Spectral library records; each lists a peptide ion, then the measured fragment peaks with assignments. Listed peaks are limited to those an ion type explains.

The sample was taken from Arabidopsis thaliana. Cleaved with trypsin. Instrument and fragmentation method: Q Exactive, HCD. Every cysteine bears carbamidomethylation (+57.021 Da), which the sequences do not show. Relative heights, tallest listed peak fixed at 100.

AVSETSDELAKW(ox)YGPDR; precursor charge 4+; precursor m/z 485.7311
136.075 39 immonium Y
143.118 100 a2
171.076 11 int TS-18
171.112 39 b2
175.118 38 y1
189.086 41 int TS
194.103 13 y3^2+
200.139 18 int AK
217.081 45 int SE
222.613 8 y4^2+
245.076 11 int DE
290.144 9 y2
300.118 13 int SET-18
318.129 14 int SET
332.107 9 int SDE
387.196 39 y3
396.176 39 y6-18^2+
427.190 7 y4-17
444.218 54 y4
469.229 16 y7^2+
504.747 26 y8^2+
561.289 12 y9^2+
607.281 50 y5
616.803 16 y10-18^2+
625.812 9 y10^2+
683.321 15 y11^2+
726.833 10 y12^2+
768.354 8 b14-18^2+
777.362 20 b14^2+
791.344 27 y6-18
792.337 9 y6-17
809.355 48 y6
937.449 16 y7
1008.481 18 y8
1121.575 7 y9
Confidence in the match: 0.90

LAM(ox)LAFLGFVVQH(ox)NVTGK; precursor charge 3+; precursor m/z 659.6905
120.081 100 immonium F
129.102 5 y1-18
147.113 4 y1
157.133 6 a2
171.149 10 int VV-28
177.103 7 int GF-28
185.128 5 b2
199.144 4 int VV
204.134 10 y2
205.097 4 int GF
219.149 6 int FV-28
228.134 5 int VQ
247.143 4 int FV
304.167 4 a3
305.183 16 y3
332.161 13 b3
445.249 4 b4
449.739 5 y8^2+
479.235 4 int M(ox)LAF
488.290 4 a5
516.284 8 b5
518.292 5 y5
592.304 4 y11-18^2+
599.353 5 b6-64
635.355 5 a6
649.340 4 y12-17^2+
663.352 18 b6
671.339 6 y6
769.454 7 b8-64
776.439 6 b7
805.458 6 a8
815.439 4 b8-18
833.457 31 b8
916.527 5 b9-64
980.520 14 b9
1201.625 5 y11
Confidence in the match: 0.90

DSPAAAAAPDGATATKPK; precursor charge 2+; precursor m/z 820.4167
129.102 4 y1-18
141.102 3 int PA-28
169.097 9 int PA
240.134 17 int PAA
244.129 55 int ATA
244.165 11 y2
282.108 7 b3-18
285.156 3 int AAAA
300.119 6 b3
311.168 11 int PAAA
327.165 4 int SPAA
353.144 4 b4-18
371.154 19 b4
372.261 4 y3
382.209 12 int PAAAA
424.180 10 b5-18
442.192 25 b5
453.245 11 int PAAAAA
493.265 4 y10^2+
495.217 15 b6-18
513.231 24 b6
544.343 5 y5
566.253 9 b7-18
584.266 23 b7
637.291 8 b8-18
655.305 17 b8
719.391 18 y16^2+
773.447 13 y8
967.533 3 y10-18
968.509 3 y10-17
985.530 100 y10
1056.568 39 y11
1127.601 41 y12
1198.642 31 y13
1269.663 9 y14
1340.695 4 y15
Confidence in the match: 0.99

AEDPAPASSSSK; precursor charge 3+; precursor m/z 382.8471
129.102 100 y1-18
130.086 42 y1-17
147.113 55 y1
173.092 24 a2
201.087 15 b2
234.144 24 y2
284.124 16 int DPA
316.114 29 b3
321.177 12 y3
332.169 30 y7^2+
407.210 14 y9-18^2+
413.166 34 b4
484.203 35 b5
495.240 46 y5
566.279 41 y6
663.331 53 y7
Confidence in the match: 0.99

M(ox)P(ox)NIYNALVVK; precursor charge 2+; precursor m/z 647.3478
129.102 26 y1-18
130.086 16 y1-17
136.075 54 immonium Y
147.112 32 y1
200.139 25 int NI-28
228.133 7 int NI
233.095 49 a2
246.180 32 y2
261.089 63 b2
299.171 7 int NAL
345.249 20 y3
347.138 10 a3
349.150 12 int YNA
358.107 13 b3-17
375.133 60 b3
398.239 12 int NALV
458.334 9 y4
460.222 12 a4
462.234 15 int IYNA
488.213 20 b4
529.370 9 y5
638.831 15 prec-17^2+
643.416 25 y6
806.475 100 y7
919.559 23 y8
932.412 7 b8-17
949.442 8 b8
1033.605 21 y9
Confidence in the match: 0.90